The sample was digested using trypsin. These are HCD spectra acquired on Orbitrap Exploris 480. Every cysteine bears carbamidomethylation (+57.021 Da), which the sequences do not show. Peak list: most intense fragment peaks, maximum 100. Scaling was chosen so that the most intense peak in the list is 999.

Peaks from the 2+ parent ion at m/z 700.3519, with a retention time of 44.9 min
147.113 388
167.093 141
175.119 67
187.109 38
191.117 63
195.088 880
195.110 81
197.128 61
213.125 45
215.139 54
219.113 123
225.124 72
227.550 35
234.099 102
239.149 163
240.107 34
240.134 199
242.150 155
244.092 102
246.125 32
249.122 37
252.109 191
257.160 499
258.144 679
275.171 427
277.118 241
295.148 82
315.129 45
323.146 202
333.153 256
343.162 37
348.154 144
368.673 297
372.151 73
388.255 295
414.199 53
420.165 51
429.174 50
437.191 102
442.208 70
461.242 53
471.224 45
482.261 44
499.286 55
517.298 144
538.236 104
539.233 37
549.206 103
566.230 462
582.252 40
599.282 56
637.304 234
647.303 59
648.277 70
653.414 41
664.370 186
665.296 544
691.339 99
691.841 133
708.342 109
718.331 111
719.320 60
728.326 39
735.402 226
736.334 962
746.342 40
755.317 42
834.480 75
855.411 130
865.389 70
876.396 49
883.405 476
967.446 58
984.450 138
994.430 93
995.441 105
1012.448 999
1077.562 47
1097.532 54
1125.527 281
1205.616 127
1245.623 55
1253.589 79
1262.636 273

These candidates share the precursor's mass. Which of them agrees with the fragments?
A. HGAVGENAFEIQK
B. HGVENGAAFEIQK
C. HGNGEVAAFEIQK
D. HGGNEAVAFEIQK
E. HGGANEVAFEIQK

HGGANEVAFEIQK, labeled E.

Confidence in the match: confident
Peak identities:
- 147.113: y(1)
- 275.171: y(2)
- 388.255: y(3)
- 517.298: y(4)
- 664.370: y(5)
- 735.402: y(6)
- 482.261: y(8)++
- 1077.562: y(9)
- 1205.616: y(11)
- 1262.636: y(12)
- 195.088: b(2)
- 252.109: b(3)
- 323.146: b(4)
- 437.191: b(5)
- 566.230: b(6)
- 665.296: b(7)
- 333.153: b(7)++
- 736.334: b(8)
- 368.673: b(8)++
- 883.405: b(9)
- 442.208: b(9)++
- 1012.448: b(10)
- 1125.527: b(11)
- 1253.589: b(12)
- 257.160: y(2)-H2O
- 258.144: y(2)-NH3
- 499.286: y(4)-H2O
- 234.099: b(3)-H2O
- 420.165: b(5)-NH3
- 549.206: b(6)-NH3
- 648.277: b(7)-NH3
- 718.331: b(8)-H2O
- 865.389: b(9)-H2O
- 994.430: b(10)-H2O
- 167.093: a(2)
- 538.236: a(6)
- 637.304: a(7)
- 708.342: a(8)
- 855.411: a(9)
- 984.450: a(10)
- 1097.532: a(11)
- 691.841: precursor-NH3++
- 191.117: int AF-CO
- 219.113: int AF
- 242.150: int IQ
- 244.092: int NE
- 249.122: int FE-CO
- 277.118: int FE
- 315.129: int ANE
- 343.162: int NEV
- 348.154: int AFE
- 372.151: int GANE
- 414.199: int ANEV
- 461.242: int AFEI
- 995.441: b(10)-H2O iso1